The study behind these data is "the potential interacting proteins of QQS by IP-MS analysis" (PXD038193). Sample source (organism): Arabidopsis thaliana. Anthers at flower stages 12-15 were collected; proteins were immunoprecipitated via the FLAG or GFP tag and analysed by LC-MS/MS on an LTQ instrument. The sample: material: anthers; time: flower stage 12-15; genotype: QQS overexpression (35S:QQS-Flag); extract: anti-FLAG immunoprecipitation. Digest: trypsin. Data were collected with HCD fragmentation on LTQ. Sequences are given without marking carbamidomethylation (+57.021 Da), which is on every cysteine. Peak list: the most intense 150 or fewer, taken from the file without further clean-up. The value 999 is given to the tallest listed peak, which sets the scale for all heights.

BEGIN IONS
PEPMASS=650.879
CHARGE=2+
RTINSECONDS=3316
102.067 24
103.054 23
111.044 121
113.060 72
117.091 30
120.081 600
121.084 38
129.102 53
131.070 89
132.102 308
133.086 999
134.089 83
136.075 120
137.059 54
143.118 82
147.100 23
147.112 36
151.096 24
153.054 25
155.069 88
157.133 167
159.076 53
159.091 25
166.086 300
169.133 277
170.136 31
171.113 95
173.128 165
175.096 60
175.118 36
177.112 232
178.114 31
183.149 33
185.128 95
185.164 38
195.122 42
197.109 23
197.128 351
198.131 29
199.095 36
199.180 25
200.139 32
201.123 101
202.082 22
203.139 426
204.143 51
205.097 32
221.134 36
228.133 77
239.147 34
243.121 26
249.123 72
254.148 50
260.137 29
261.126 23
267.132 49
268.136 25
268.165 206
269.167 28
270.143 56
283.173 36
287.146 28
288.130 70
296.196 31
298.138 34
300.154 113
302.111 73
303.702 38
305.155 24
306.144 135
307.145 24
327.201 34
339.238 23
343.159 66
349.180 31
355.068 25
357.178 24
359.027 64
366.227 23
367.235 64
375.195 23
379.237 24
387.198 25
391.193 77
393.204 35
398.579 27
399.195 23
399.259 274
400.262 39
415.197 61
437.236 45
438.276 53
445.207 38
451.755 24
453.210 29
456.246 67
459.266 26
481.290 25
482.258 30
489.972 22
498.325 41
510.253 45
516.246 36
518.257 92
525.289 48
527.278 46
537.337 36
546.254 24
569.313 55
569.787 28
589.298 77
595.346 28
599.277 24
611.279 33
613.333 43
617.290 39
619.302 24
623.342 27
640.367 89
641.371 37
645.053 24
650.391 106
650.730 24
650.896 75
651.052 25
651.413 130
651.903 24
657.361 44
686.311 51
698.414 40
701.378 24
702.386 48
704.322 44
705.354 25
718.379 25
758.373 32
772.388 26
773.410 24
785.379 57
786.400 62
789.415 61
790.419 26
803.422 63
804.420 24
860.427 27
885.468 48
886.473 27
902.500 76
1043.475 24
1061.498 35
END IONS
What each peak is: 203.139 [y_2], 132.102 [y_1], 399.259 [y_4], 268.165 [internal PVA], 157.133 [a_2], 136.075 [Imm-Y], 300.154 [b_3], 185.128 [b_2], 640.367 [b_6], 902.500 [b_8], 456.246 [internal LDLN], 343.159 [internal DLN], 367.235 [internal VPVA], 803.422 [b_7], 786.400 [b_7-NH3], 204.143 [y_2 iso1], 885.468 [b_8-NH3], 527.278 [b_5], 510.253 [b_5-NH3], 498.325 [y_5], 400.262 [y_4 iso1], 641.371 [b_6 iso1], 296.196 [internal VPV], 269.167 [internal PVA iso1], 623.342 [b_6-NH3], 886.473 [b_8-NH3 iso1], 804.420 [b_7 iso1]
Suggested sequence: ALDLNLYVPVAL
Estimated probability: 99%
Competing matches: none close
Share of listed intensity explained: 25%
Backbone bonds with an ion: 8 of 11
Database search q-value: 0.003
Precursor neutral mass: 1299.743 Da
Peptide ends: one end was not made by the enzyme
Residues the ladder does not order: A1-L2, L4-N5, P9-V10